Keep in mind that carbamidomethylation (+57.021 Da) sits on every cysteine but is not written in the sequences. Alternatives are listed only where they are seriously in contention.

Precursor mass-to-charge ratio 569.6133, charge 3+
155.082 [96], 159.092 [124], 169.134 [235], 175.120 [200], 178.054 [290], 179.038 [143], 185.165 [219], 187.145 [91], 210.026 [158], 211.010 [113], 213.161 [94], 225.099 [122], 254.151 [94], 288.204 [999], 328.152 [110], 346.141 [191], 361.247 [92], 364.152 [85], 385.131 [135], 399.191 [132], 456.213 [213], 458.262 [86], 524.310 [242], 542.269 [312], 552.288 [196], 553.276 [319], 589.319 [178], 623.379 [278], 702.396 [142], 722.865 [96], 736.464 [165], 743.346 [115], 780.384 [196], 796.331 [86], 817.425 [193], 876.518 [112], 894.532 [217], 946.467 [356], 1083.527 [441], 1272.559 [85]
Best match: FN(deam)TFIHEDIWN(deam)IR (confidence 99%)
Mods: deamidation on N2 and deamidation on N11
Formula: C80H111N19O23
Share of listed intensity explained: 43%
Cleavages seen: 9 of 12
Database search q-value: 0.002
Protein: Ribonuclease 4 (RNASE4, P34096)
Position in protein: 70-82
Taxon: Homo sapiens
Precursor neutral mass: 1705.818 Da
Residues whose order the peaks leave open: F4-I5, I9-N11
What each peak is:
| m/z | ion |
|---|---|
| 288.20 | y2 |
| 1083.53 | y8 |
| 946.47 | y7 |
| 542.27 | y8^2 |
| 175.12 | y1 |
| 780.38 | y12^2 |
| 817.43 | y6 |
| 346.14 | b3-H2O |
| 702.40 | y5 |
| 159.09 | imm. W |
| 722.87 | y11^2 |
| 364.15 | b3 |

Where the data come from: Sample source (organism): Homo sapiens. Sample details: material: decellularized lung tissue. The proteins were cleaved with trypsin. Spectra were recorded on Orbitrap Fusion Lumos using HCD fragmentation.